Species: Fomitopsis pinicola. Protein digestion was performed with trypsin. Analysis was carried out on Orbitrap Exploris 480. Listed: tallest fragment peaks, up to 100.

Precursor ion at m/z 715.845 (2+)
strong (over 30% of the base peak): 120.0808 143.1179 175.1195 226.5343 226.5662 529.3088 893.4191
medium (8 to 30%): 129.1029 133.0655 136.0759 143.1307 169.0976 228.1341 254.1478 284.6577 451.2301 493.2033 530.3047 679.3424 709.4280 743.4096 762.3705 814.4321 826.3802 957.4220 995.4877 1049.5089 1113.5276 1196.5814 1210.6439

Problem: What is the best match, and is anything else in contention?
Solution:
* GLFGVMM(ox)EVFER	fairly confident

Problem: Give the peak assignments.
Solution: 175.1195 y(1)+ | 451.2301 y(3)+ | 679.3424 y(5)+ | 826.3802 y(6)+ | 957.4220 y(7)+ | 893.4191 y(7)-CH4SO+ | 1049.5089 y(9)-CH4SO+ | 1196.5814 y(10)-CH4SO+ | 143.1179 a(2)+ | 120.0808 F immonium

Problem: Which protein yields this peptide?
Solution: Dienelactone hydrolase domain-containing protein (FOMPIDRAFT_154233, S8FST8, Fomitopsis schrenkii), residues 244 to 255.